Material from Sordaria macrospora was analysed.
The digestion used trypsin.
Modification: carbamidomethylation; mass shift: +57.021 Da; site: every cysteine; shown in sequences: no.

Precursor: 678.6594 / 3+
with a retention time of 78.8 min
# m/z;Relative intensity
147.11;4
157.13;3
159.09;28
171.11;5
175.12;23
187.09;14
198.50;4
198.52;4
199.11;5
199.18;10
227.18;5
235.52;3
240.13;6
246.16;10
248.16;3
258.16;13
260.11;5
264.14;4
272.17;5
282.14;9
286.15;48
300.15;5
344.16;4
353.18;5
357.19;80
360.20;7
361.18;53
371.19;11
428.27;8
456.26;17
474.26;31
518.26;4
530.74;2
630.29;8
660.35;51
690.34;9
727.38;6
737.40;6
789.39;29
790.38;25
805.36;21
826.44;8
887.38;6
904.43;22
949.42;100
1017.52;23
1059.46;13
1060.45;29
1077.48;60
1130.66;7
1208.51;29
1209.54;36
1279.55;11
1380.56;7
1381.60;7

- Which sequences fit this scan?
  VWAVPTTAMQCEWLGER - near certain, 99%

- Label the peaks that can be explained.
  imm. W 159.09 | int AV 171.11 | y(1) 175.12 | int PT 199.11 | a(2) 258.16 | int MQ 260.11 | int PTT-18 282.14 | b(2) 286.15 | int PTT 300.15 | y(3)-17 344.16 | b(3) 357.19 | y(3) 361.18 | int PTTA 371.19 | b(4) 456.26 | y(4) 474.26 | y(8)-17^2 530.74 | int PTTAMQ 630.29 | y(5) 660.35 | b(7)-18 737.40 | y(6) 789.39 | b(8) 826.44 | y(7) 949.42 | y(8)-18 1059.46 | y(8)-17 1060.45 | y(8) 1077.48 | y(9) 1208.51 | y(10) 1279.55

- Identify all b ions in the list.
  b2, b3, b4 and b8.

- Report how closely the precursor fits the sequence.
  Expected m/z 678.6572; deviation +3.2 ppm.